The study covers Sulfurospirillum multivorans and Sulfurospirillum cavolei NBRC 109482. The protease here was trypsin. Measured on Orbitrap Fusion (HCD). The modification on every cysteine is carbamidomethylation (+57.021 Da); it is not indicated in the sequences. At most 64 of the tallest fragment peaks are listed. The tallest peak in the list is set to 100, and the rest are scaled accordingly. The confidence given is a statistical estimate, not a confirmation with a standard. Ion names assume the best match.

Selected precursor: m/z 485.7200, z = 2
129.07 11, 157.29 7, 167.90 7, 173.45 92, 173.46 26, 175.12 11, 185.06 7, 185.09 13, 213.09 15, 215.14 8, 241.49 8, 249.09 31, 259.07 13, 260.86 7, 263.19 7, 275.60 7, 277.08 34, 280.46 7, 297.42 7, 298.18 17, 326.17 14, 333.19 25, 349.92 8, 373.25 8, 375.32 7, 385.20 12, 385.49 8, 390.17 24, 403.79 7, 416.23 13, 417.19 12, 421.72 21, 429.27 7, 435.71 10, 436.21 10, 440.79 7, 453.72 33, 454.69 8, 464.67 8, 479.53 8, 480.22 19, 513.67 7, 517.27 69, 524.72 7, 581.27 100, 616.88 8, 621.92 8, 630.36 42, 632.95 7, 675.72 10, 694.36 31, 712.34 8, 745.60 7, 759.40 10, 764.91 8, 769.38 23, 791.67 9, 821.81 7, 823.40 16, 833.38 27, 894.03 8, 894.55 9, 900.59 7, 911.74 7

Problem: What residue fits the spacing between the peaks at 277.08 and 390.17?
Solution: The spacing comes out at 113.09. That corresponds to leucine or isoleucine (L/I), residue mass 113.08.

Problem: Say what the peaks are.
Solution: y1 175.12, y3 333.19, y4 480.22, y5 581.27, y6 694.36, y7 823.40, b2 277.08, b3 390.17, y4-CH4SO 416.23, y5-CH4SO 517.27, y6-CH4SO 630.36, y7-CH4SO 759.40, b2-CH4SO 213.09, b2-H2O 259.07, b3-CH4SO 326.17, a2 249.09, precursor-CH4SO^2+ 453.72

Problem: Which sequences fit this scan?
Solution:
1. M[Oxidation]EITM[Oxidation]SAR - very high

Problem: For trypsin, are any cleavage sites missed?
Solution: Zero missed sites.

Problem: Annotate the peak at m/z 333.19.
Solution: At m/z 333.19: y3, corresponding to the last 3 residues (SAR), charge 1+.

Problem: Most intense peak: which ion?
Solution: m/z 581.27, ion y5, the last 5 residues (TMSAR), charge 1+.